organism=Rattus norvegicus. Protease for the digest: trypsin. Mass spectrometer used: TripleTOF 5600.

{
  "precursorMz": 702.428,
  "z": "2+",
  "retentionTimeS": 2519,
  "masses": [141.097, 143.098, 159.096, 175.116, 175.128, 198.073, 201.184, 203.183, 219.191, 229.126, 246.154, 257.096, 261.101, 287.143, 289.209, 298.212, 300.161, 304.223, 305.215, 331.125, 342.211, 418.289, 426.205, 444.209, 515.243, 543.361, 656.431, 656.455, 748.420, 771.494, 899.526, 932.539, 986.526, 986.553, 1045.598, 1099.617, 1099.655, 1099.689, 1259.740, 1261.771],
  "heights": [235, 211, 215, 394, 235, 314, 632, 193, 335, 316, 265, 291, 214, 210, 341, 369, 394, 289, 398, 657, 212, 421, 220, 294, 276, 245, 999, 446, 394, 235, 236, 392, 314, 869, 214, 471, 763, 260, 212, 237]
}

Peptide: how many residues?
10 amino acid residues.

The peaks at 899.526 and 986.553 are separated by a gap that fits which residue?
The spacing comes out at 87.027. That corresponds to serine (S), residue mass 87.032.

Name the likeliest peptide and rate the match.
(itraq8)-ISQDLALIAR (99%)

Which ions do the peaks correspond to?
[(175.116, "y1"), (229.126, "y2-NH3"), (246.154, "y2"), (298.212, "int. LAL"), (331.125, "int. SQD"), (342.211, "y3-NH3"), (418.289, "b1"), (444.209, "int. SQDL"), (543.361, "y5"), (656.455, "y6"), (748.420, "b4"), (899.526, "y8"), (932.539, "b6"), (986.553, "y9")]

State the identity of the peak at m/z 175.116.
The peak at m/z 175.116 belongs to y1, i.e. the last residue (R), charge 1+.